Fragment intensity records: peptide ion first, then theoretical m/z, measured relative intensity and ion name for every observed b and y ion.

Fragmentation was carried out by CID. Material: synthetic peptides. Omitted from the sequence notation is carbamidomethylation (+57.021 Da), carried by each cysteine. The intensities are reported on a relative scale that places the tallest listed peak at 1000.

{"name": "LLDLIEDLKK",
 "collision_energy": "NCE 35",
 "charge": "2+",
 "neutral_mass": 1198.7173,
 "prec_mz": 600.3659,
 "ms2": [
  {"Mz": 973.556, "abundance": 1000, "label": "y8"},
  {"Mz": 745.445, "abundance": 528, "label": "y6"},
  {"Mz": 487.282, "abundance": 488, "label": "y8 2+"},
  {"Mz": 632.361, "abundance": 438, "label": "y5"},
  {"Mz": 342.202, "abundance": 407, "label": "b3"},
  {"Mz": 858.529, "abundance": 298, "label": "y7"},
  {"Mz": 543.824, "abundance": 284, "label": "y9 2+"},
  {"Mz": 455.286, "abundance": 226, "label": "b4"},
  {"Mz": 503.319, "abundance": 149, "label": "y4"},
  {"Mz": 812.440, "abundance": 138, "label": "b7"},
  {"Mz": 227.175, "abundance": 126, "label": "b2"},
  {"Mz": 388.292, "abundance": 120, "label": "y3"},
  {"Mz": 568.370, "abundance": 113, "label": "b5"},
  {"Mz": 925.524, "abundance": 98, "label": "b8"},
  {"Mz": 1053.619, "abundance": 50, "label": "b9"},
  {"Mz": 1086.641, "abundance": 48, "label": "y9"},
  {"Mz": 697.413, "abundance": 44, "label": "b6"},
  {"Mz": 275.208, "abundance": 32, "label": "y2"},
  {"Mz": 429.768, "abundance": 31, "label": "y7 2+"},
  {"Mz": 373.226, "abundance": 8, "label": "y6 2+"}
]}

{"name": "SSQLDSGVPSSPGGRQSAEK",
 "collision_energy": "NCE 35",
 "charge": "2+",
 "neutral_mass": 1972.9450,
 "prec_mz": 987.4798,
 "ms2": [
  {"Mz": 1200.597, "abundance": 1000, "label": "y12"},
  {"Mz": 722.363, "abundance": 316, "label": "y15 2+"},
  {"Mz": 929.480, "abundance": 219, "label": "y9"},
  {"Mz": 774.363, "abundance": 132, "label": "b8"},
  {"Mz": 1443.719, "abundance": 105, "label": "y15"},
  {"Mz": 600.802, "abundance": 70, "label": "y12 2+"},
  {"Mz": 1016.512, "abundance": 59, "label": "y10"},
  {"Mz": 1356.687, "abundance": 54, "label": "y14"},
  {"Mz": 775.406, "abundance": 44, "label": "y7"},
  {"Mz": 675.294, "abundance": 39, "label": "b7"},
  {"Mz": 1299.665, "abundance": 30, "label": "y13"},
  {"Mz": 1558.746, "abundance": 30, "label": "y16"},
  {"Mz": 836.418, "abundance": 28, "label": "y17 2+"},
  {"Mz": 914.427, "abundance": 28, "label": "b19 2+"},
  {"Mz": 1103.544, "abundance": 27, "label": "y11"},
  {"Mz": 531.241, "abundance": 22, "label": "b5"},
  {"Mz": 779.876, "abundance": 20, "label": "y16 2+"},
  {"Mz": 1045.480, "abundance": 19, "label": "b11"},
  {"Mz": 900.448, "abundance": 18, "label": "y18 2+"},
  {"Mz": 1698.804, "abundance": 17, "label": "b18"},
  {"Mz": 416.214, "abundance": 16, "label": "b4"},
  {"Mz": 1412.676, "abundance": 14, "label": "b15"},
  {"Mz": 832.427, "abundance": 13, "label": "y8"},
  {"Mz": 1540.735, "abundance": 12, "label": "b16"},
  {"Mz": 958.448, "abundance": 12, "label": "b10"},
  {"Mz": 943.964, "abundance": 12, "label": "y19 2+"},
  {"Mz": 434.225, "abundance": 11, "label": "y4"},
  {"Mz": 1827.847, "abundance": 10, "label": "b19"},
  {"Mz": 1627.767, "abundance": 9, "label": "b17"},
  {"Mz": 618.273, "abundance": 8, "label": "b6"},
  {"Mz": 508.760, "abundance": 8, "label": "y10 2+"},
  {"Mz": 718.384, "abundance": 8, "label": "y6"},
  {"Mz": 1671.830, "abundance": 8, "label": "y17"},
  {"Mz": 678.847, "abundance": 8, "label": "y14 2+"},
  {"Mz": 871.416, "abundance": 7, "label": "b9"},
  {"Mz": 562.283, "abundance": 7, "label": "y5"},
  {"Mz": 303.130, "abundance": 6, "label": "b3"},
  {"Mz": 347.193, "abundance": 5, "label": "y3"},
  {"Mz": 552.276, "abundance": 5, "label": "y11 2+"},
  {"Mz": 650.336, "abundance": 4, "label": "y13 2+"},
  {"Mz": 849.906, "abundance": 3, "label": "b18 2+"},
  {"Mz": 1142.532, "abundance": 3, "label": "b12"},
  {"Mz": 814.387, "abundance": 3, "label": "b17 2+"},
  {"Mz": 770.871, "abundance": 2, "label": "b16 2+"},
  {"Mz": 1799.888, "abundance": 1, "label": "y18"},
  {"Mz": 1256.575, "abundance": 1, "label": "b14"}
]}

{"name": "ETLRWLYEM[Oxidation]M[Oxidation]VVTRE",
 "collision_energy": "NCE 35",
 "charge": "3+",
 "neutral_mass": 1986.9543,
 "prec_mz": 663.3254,
 "ms2": [
  {"Mz": 304.162, "abundance": 1000, "label": "y2"},
  {"Mz": 504.278, "abundance": 540, "label": "y4"},
  {"Mz": 595.265, "abundance": 479, "label": "y9 2+"},
  {"Mz": 920.958, "abundance": 308, "label": "b14 2+"},
  {"Mz": 792.383, "abundance": 300, "label": "b12 2+"},
  {"Mz": 742.849, "abundance": 299, "label": "b11 2+"},
  {"Mz": 405.209, "abundance": 281, "label": "y3"},
  {"Mz": 603.346, "abundance": 263, "label": "y5"},
  {"Mz": 799.446, "abundance": 231, "label": "b6"},
  {"Mz": 449.212, "abundance": 188, "label": "y7 2+"},
  {"Mz": 693.315, "abundance": 169, "label": "b10 2+"},
  {"Mz": 962.509, "abundance": 154, "label": "b7"},
  {"Mz": 750.381, "abundance": 152, "label": "y6"},
  {"Mz": 842.907, "abundance": 140, "label": "b13 2+"},
  {"Mz": 513.733, "abundance": 138, "label": "y8 2+"},
  {"Mz": 879.439, "abundance": 121, "label": "y13 2+"},
  {"Mz": 651.807, "abundance": 119, "label": "y10 2+"},
  {"Mz": 619.797, "abundance": 98, "label": "b9 2+"},
  {"Mz": 1026.459, "abundance": 94, "label": "y8"},
  {"Mz": 744.847, "abundance": 84, "label": "y11 2+"},
  {"Mz": 897.417, "abundance": 70, "label": "y7"},
  {"Mz": 546.280, "abundance": 64, "label": "b8 2+"},
  {"Mz": 500.283, "abundance": 64, "label": "b4"},
  {"Mz": 481.758, "abundance": 60, "label": "b7 2+"},
  {"Mz": 686.362, "abundance": 60, "label": "b5"},
  {"Mz": 375.694, "abundance": 59, "label": "y6 2+"},
  {"Mz": 1189.523, "abundance": 55, "label": "y9"},
  {"Mz": 1091.552, "abundance": 49, "label": "b8"},
  {"Mz": 343.685, "abundance": 34, "label": "b5 2+"},
  {"Mz": 344.182, "abundance": 34, "label": "b3"},
  {"Mz": 822.897, "abundance": 31, "label": "y12 2+"},
  {"Mz": 400.227, "abundance": 26, "label": "b6 2+"},
  {"Mz": 231.098, "abundance": 11, "label": "b2"},
  {"Mz": 302.177, "abundance": 11, "label": "y5 2+"},
  {"Mz": 1238.587, "abundance": 11, "label": "b9"},
  {"Mz": 203.108, "abundance": 3, "label": "y3 2+"},
  {"Mz": 1488.686, "abundance": 1, "label": "y11"},
  {"Mz": 1385.623, "abundance": 1, "label": "b10"}
]}

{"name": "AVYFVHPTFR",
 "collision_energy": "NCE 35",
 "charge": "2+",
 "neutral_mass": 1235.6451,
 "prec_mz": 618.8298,
 "ms2": [
  {"Mz": 533.777, "abundance": 1000, "label": "y8 2+"},
  {"Mz": 657.347, "abundance": 960, "label": "y5"},
  {"Mz": 520.288, "abundance": 757, "label": "y4"},
  {"Mz": 717.372, "abundance": 418, "label": "b6"},
  {"Mz": 756.415, "abundance": 399, "label": "y6"},
  {"Mz": 481.245, "abundance": 246, "label": "b4"},
  {"Mz": 903.484, "abundance": 220, "label": "y7"},
  {"Mz": 580.313, "abundance": 191, "label": "b5"},
  {"Mz": 452.245, "abundance": 152, "label": "y7 2+"},
  {"Mz": 1066.547, "abundance": 133, "label": "y8"},
  {"Mz": 334.176, "abundance": 127, "label": "b3"},
  {"Mz": 329.177, "abundance": 58, "label": "y5 2+"},
  {"Mz": 378.711, "abundance": 46, "label": "y6 2+"},
  {"Mz": 583.311, "abundance": 42, "label": "y9 2+"},
  {"Mz": 814.425, "abundance": 24, "label": "b7"},
  {"Mz": 423.235, "abundance": 23, "label": "y3"},
  {"Mz": 1062.541, "abundance": 19, "label": "b9"},
  {"Mz": 915.472, "abundance": 13, "label": "b8"},
  {"Mz": 322.187, "abundance": 11, "label": "y2"},
  {"Mz": 458.240, "abundance": 5, "label": "b8 2+"},
  {"Mz": 175.119, "abundance": 1, "label": "y1"},
  {"Mz": 1165.615, "abundance": 1, "label": "y9"},
  {"Mz": 359.190, "abundance": 1, "label": "b6 2+"}
]}

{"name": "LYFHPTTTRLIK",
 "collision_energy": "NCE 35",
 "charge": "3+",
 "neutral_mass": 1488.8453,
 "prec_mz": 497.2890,
 "ms2": [
  {"Mz": 607.356, "abundance": 1000, "label": "y10 2+"},
  {"Mz": 688.888, "abundance": 515, "label": "y11 2+"},
  {"Mz": 465.293, "abundance": 273, "label": "y8 2+"},
  {"Mz": 277.155, "abundance": 204, "label": "b2"},
  {"Mz": 533.822, "abundance": 177, "label": "y9 2+"},
  {"Mz": 929.578, "abundance": 162, "label": "y8"},
  {"Mz": 672.377, "abundance": 94, "label": "b11 2+"},
  {"Mz": 561.282, "abundance": 63, "label": "b4"},
  {"Mz": 615.835, "abundance": 35, "label": "b10 2+"},
  {"Mz": 658.335, "abundance": 31, "label": "b5"},
  {"Mz": 424.223, "abundance": 27, "label": "b3"},
  {"Mz": 430.719, "abundance": 11, "label": "b7 2+"},
  {"Mz": 630.430, "abundance": 11, "label": "y5"},
  {"Mz": 832.525, "abundance": 11, "label": "y7"},
  {"Mz": 731.477, "abundance": 10, "label": "y6"},
  {"Mz": 147.113, "abundance": 6, "label": "y1"},
  {"Mz": 260.197, "abundance": 6, "label": "y2"},
  {"Mz": 373.281, "abundance": 5, "label": "y3"},
  {"Mz": 481.243, "abundance": 5, "label": "b8 2+"},
  {"Mz": 380.195, "abundance": 4, "label": "b6 2+"},
  {"Mz": 416.766, "abundance": 4, "label": "y7 2+"},
  {"Mz": 529.382, "abundance": 4, "label": "y4"},
  {"Mz": 366.242, "abundance": 3, "label": "y6 2+"},
  {"Mz": 759.382, "abundance": 3, "label": "b6"},
  {"Mz": 315.719, "abundance": 1, "label": "y5 2+"},
  {"Mz": 860.430, "abundance": 1, "label": "b7"}
]}